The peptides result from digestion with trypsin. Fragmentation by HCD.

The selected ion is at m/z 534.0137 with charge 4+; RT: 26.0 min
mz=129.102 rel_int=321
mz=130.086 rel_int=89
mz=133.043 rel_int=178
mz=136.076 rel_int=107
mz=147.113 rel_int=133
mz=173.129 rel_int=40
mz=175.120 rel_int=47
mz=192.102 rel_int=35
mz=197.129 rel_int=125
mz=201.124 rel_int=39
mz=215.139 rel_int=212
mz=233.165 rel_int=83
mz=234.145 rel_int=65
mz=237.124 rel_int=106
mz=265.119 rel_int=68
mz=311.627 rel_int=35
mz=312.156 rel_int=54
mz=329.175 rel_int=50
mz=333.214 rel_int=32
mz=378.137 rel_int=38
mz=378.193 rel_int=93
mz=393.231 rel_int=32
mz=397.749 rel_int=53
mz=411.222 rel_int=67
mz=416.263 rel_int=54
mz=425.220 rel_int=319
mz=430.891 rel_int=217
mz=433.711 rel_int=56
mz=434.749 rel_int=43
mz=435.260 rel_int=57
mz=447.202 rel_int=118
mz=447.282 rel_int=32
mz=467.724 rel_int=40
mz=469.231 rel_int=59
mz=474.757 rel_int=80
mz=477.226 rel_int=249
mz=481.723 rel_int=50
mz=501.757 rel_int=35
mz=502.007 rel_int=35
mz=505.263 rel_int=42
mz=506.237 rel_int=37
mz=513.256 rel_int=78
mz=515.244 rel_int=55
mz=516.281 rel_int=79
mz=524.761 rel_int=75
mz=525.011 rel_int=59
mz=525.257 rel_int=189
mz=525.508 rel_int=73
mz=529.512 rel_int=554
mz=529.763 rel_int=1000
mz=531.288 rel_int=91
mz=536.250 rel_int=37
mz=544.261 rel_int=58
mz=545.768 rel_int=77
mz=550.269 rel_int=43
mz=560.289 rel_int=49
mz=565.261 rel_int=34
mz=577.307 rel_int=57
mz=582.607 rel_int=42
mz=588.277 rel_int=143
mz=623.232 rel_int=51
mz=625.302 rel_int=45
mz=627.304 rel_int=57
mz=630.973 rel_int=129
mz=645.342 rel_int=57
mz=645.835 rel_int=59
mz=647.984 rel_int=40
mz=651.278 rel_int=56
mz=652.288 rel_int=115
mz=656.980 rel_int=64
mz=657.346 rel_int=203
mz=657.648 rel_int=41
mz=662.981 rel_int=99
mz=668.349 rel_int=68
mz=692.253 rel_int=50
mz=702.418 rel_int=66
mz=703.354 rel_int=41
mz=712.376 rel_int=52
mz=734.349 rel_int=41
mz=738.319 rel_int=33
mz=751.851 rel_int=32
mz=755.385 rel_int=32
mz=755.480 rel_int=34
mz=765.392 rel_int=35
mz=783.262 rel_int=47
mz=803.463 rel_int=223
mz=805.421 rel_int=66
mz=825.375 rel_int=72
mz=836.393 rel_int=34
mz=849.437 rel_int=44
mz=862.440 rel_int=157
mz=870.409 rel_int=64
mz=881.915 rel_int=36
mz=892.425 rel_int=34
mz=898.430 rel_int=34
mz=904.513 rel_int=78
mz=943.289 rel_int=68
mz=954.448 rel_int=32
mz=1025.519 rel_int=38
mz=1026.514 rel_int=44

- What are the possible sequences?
  EIKDQNDHKYPFDRAEK [secure]

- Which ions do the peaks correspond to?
  529.76 -> precursor-NH3^4+; 529.51 -> precursor-H2O^4+; 129.10 -> y1-H2O; 430.89 -> y10^3+; 215.14 -> a2; 862.44 -> y7; 588.28 -> y14^3+; 147.11 -> y1; 630.97 -> y15^3+; 136.08 -> Imm-Y; 662.98 -> b16^3+; 130.09 -> y1-NH3; 513.26 -> y8^2+; 545.77 -> b9-H2O^2+; 825.38 -> b7-H2O; 645.84 -> y10^2+; 469.23 -> y11^3+; 544.26 -> b13^3+; 577.31 -> y9^2+; 627.30 -> b10-H2O^2+; 481.72 -> b8-H2O^2+; 1026.51 -> y8 13C; 703.35 -> y11^2+; 1025.52 -> y8; 881.92 -> y14^2+; 501.76 -> y16^4+; 765.39 -> y6; 502.01 -> y16^4+ 13C; 751.85 -> y12-NH3^2+